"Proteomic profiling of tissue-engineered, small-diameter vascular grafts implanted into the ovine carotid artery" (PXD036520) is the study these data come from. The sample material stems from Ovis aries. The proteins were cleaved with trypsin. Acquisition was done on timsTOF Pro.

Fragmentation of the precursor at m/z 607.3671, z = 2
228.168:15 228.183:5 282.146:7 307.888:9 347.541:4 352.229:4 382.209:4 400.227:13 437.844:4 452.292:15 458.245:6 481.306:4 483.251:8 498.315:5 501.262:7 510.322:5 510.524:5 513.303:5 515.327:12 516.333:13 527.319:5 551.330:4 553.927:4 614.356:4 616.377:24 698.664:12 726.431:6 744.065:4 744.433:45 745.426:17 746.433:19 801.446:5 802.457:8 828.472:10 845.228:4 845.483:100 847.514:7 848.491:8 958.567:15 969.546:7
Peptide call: (+43.01)-VLITGATGLLGR
Match confidence: 85%
Chemical formula: C53H96N16O16; Backbone bonds with an ion: 6 of 11; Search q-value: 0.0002; Observed mass: 1212.720 Da; Residues whose order the peaks leave open: V1-L2, G8-R12
Identified fragments:
228.168 15 a2
228.183 5 unassigned
282.146 7 unassigned
307.888 9 unassigned
347.541 4 unassigned
352.229 4 unassigned
382.209 4 unassigned
400.227 13 unassigned
437.844 4 unassigned
452.292 15 unassigned
458.245 6 unassigned
481.306 4 unassigned
483.251 8 unassigned
498.315 5 unassigned
501.262 7 unassigned
510.322 5 unassigned
510.524 5 unassigned
513.303 5 unassigned
515.327 12 y5
516.333 13 unassigned
527.319 5 b5
551.330 4 unassigned
553.927 4 unassigned
614.356 4 unassigned
616.377 24 y6
698.664 12 unassigned
726.431 6 y8-18
744.065 4 unassigned
744.433 45 y8
745.426 17 unassigned
746.433 19 unassigned
801.446 5 unassigned
802.457 8 unassigned
828.472 10 unassigned
845.228 4 unassigned
845.483 100 y9
847.514 7 unassigned
848.491 8 unassigned
958.567 15 y10
969.546 7 unassigned